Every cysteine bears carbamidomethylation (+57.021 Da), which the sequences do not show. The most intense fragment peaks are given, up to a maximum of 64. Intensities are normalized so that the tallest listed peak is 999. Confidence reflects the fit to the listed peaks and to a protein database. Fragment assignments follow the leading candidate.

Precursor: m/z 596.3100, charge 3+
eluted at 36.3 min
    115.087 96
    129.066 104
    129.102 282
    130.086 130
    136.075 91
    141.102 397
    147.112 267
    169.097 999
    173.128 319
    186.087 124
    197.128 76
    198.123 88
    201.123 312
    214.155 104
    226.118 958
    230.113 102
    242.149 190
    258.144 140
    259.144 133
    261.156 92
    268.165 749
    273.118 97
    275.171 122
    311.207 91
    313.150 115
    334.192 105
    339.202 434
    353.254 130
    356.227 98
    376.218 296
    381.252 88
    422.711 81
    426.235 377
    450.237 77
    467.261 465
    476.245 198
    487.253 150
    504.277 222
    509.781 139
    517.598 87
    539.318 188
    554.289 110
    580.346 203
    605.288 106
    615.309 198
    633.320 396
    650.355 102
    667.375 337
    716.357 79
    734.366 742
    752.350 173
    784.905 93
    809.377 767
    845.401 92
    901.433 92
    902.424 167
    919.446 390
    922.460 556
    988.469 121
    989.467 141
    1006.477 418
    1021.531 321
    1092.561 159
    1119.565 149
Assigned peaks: [(129.102, "y1-H2O"), (130.086, "y1-NH3"), (147.112, "y1"), (173.128, "a2"), (186.087, "internal GQ"), (198.123, "internal PQ-CO"), (201.123, "b2"), (214.155, "internal QI-CO"), (226.118, "internal PQ"), (230.113, "internal QT"), (242.149, "internal QI"), (258.144, "y2-NH3"), (273.118, "internal SGQ"), (275.171, "y2"), (313.150, "internal SPQ"), (339.202, "internal PQI"), (376.218, "y3"), (422.711, "y7-H2O^2+"), (426.235, "b4"), (467.261, "internal PQIQ"), (487.253, "y4-NH3"), (504.277, "y4"), (539.318, "b5"), (580.346, "internal PQIQL"), (615.309, "y5-H2O"), (633.320, "y5"), (650.355, "b6-NH3"), (667.375, "b6"), (716.357, "y6-H2O"), (734.366, "y6"), (784.905, "y14-NH3^2+"), (845.401, "y7-NH3"), (901.433, "y8-H2O"), (902.424, "y8-NH3"), (919.446, "y8"), (988.469, "y9-H2O"), (989.467, "y9-H2O M+1"), (1006.477, "y9"), (1119.565, "y10")]
Top hit: ISPQIQLSGQTEQTQK selected as M+1
Confidence: likely
Not ruled out: ISPQIQ(+0.98)LSGQTEQTQK (long shot)
Precursor neutral mass: 1785.908 Da (M+1 peak)

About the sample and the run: Sample from Homo sapiens. Digestion protease: trypsin. Note that fragmentation was by HCD.